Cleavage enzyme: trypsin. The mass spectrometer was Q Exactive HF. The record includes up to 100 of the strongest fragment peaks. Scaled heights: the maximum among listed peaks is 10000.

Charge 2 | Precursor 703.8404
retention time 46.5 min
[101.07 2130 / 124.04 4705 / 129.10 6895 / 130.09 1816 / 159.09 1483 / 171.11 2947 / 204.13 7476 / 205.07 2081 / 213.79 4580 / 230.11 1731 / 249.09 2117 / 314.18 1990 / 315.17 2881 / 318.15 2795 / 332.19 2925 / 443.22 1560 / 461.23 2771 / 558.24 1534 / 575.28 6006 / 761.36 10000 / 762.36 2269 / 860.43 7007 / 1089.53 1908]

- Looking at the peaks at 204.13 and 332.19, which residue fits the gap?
  Measured gap 128.06 versus residue mass 128.06: a match to glutamine (Q).

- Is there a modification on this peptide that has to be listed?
  Yes, specifically oxidation on M3.

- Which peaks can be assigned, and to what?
  y6 761.36, y2 204.13, y7 860.43, y1-H2O 129.10, y5 575.28, b2 171.11, y3 332.19, y3-NH3 315.17, b3 318.15, y4 461.23, Imm-Q 101.07, int M[+15.9949]T 249.09, int GM[+15.9949] 205.07, y3-H2O 314.18, y9 1089.53, y1-NH3 130.09, int TQ 230.11, y4-H2O 443.22, Imm-W 159.09

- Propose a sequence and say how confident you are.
  LGM[+15.9949]TQVWNEQGK, almost certain, 99%

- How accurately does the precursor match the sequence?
  Theoretical m/z = 703.8403, thus error = +0.2 ppm.